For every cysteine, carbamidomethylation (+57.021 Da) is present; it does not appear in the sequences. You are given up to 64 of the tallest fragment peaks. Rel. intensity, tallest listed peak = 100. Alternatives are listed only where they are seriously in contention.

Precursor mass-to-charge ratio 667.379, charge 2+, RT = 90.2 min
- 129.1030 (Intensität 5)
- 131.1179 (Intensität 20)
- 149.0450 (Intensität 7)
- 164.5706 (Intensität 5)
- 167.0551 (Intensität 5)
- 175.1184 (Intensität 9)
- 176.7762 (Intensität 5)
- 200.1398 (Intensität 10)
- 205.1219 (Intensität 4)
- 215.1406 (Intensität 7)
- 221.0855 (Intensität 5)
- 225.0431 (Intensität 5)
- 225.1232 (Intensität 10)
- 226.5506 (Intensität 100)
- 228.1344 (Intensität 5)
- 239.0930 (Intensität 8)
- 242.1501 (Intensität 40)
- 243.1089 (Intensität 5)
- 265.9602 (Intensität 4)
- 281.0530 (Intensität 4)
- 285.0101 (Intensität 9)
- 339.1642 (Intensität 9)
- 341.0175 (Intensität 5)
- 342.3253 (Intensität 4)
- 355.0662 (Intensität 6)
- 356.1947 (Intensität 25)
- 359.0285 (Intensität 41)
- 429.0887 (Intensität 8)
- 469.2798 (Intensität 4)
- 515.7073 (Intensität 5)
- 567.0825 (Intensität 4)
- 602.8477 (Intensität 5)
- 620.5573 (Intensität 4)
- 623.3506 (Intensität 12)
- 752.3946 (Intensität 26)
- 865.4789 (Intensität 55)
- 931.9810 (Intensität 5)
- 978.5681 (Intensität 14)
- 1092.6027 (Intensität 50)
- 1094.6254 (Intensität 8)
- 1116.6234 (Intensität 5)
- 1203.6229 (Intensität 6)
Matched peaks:
175.1184 y(1)
623.3506 y(5)
752.3946 y(6)
865.4789 y(7)
978.5681 y(8)
1092.6027 y(9)
242.1501 b(2)
356.1947 b(3)
469.2798 b(4)
1203.6229 y(10)-NH3
225.1232 b(2)-NH3
339.1642 b(3)-NH3
200.1398 internal NI-CO
228.1344 internal NI
243.1089 internal QN
Plausible peptides:
1) LQNIIESIFTR (0.99)
Modifications: none | Theoretical neutral mass: 1332.7402 Da | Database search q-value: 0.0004 | Source protein: 26S proteasome regulatory subunit RPN2 (FOMPIDRAFT_87589, S8EID3) | Residues: 135-145

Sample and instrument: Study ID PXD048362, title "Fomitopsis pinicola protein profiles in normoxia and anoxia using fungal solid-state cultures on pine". Sample organism: Fomitopsis pinicola. The proteins were cleaved with trypsin. What were the spectra measured on? Orbitrap Exploris 480.